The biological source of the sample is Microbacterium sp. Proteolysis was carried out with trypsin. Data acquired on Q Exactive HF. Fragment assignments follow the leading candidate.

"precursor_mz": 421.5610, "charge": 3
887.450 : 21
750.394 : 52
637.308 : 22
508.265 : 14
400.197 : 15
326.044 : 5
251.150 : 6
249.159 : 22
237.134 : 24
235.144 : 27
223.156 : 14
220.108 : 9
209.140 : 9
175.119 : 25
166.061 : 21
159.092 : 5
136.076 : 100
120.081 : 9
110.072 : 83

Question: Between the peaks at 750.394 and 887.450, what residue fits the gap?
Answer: Spacing 137.056 -> histidine (H), residue mass 137.059.

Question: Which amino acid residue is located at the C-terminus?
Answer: Arginine, written R.

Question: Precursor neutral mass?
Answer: 1261.661 Da, the result of (m/z minus 1.00728) times 3.

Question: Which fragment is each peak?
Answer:
175.119 y1
508.265 y3
637.308 y4
750.394 y5
887.450 y6
249.159 a2
209.140 internal VH-28
223.156 internal HL-28
237.134 internal VH
251.150 internal HL
400.197 internal YVH
110.072 immonium H
120.081 immonium F
136.076 immonium Y
159.092 immonium W

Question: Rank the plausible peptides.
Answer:
  LYVHLEWFR, 99%

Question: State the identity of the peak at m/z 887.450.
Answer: That's y6 at m/z 887.450, in other words the last 6 residues (HLEWFR), charge 1+.